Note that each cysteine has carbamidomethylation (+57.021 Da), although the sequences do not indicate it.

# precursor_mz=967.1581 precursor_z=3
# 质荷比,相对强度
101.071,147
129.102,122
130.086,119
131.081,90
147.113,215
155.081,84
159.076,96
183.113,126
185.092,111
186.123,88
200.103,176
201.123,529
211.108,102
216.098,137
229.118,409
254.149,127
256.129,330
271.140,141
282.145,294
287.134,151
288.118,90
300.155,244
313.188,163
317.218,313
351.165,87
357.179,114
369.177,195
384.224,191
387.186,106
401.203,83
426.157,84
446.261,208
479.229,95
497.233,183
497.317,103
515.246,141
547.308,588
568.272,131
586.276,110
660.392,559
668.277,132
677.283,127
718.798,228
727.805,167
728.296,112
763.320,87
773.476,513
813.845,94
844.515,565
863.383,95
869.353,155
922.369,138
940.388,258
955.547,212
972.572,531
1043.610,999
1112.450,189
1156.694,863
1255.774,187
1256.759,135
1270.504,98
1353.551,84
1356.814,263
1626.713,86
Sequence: EVASQAN[Ammonia-loss]DAAGDGTTTATVLAQAIITEGLK (confidence 0.70)
Neutral mass: 2898.452 Da
Annotation: 1043.61 y10+; 1156.69 y11+; 547.31 y5+; 844.52 y8+; 660.39 y6+; 972.57 y9+; 201.12 a2+; 773.48 y7+; 229.12 b2+; 317.22 y3+; 282.15 b3-H2O+; 1356.81 y13+; 300.16 b3+; 147.11 y1+; 955.55 y9-NH3+; 446.26 y4+; 369.18 b4-H2O+; 384.22 internal LAQA; 1112.45 b12+; 497.23 b5-H2O+; 200.10 internal QA; 313.19 internal LAQ; 287.13 internal ASQ; 101.07 imm. Q; 515.25 b5+; 271.14 internal AQA; 216.10 internal SQ; 568.27 b6-H2O+; 129.10 y1-H2O+; 130.09 y1-NH3+; 387.19 b4+; 211.11 b2-H2O+; 159.08 internal AS; 131.08 internal AS-CO; 288.12 internal TEG; 1353.55 b15-H2O+; 401.20 internal ITEG

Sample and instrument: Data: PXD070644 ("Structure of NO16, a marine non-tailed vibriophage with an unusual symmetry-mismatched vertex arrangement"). Species in the dataset: Vibrio anguillarum and Elsinorevirus NO16. Conditions of this sample: material: SDS-PAGE gel band (60 kDa) of purified phage preparation; extract: in-gel trypsin digestion. Digestion of the proteins employed trypsin. Run on Orbitrap Exploris 240, fragmented with HCD.